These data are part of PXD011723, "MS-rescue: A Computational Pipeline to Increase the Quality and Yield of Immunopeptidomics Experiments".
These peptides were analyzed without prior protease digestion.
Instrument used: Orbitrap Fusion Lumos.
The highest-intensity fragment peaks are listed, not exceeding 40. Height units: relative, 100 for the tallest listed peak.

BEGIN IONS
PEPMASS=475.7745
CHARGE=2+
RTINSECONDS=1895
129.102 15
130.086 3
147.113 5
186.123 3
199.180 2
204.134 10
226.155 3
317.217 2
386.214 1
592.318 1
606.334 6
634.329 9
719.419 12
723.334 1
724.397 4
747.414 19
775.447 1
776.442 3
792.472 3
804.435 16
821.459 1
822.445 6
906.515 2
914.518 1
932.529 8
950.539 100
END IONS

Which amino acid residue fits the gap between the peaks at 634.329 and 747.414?
The gap equals 113.085 and corresponds to leucine or isoleucine (L/I), which has a residue mass of 113.084.

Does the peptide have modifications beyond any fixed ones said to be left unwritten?
No, none.

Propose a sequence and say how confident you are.
GTARTFLGK
ID confidence: confident
Not ruled out: none

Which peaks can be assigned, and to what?
ion	m/z
y1-H2O	129.102
y1-NH3	130.086
y1	147.113
y2-H2O	186.123
y2	204.134
y3	317.217
b4	386.214
a6	606.334
b6	634.329
a7	719.419
b7	747.414
y7-NH3	775.447
a8	776.442
y7	792.472
b8	804.435
parent	950.539

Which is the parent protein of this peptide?
RNA polymerase II-associated protein 3 (RPAP3, Q9H6T3), residues 357 to 365.

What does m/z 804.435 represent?
The peak at m/z 804.435 is assigned to b8, which represents the first 8 residues (GTARTFLG), charge 1+.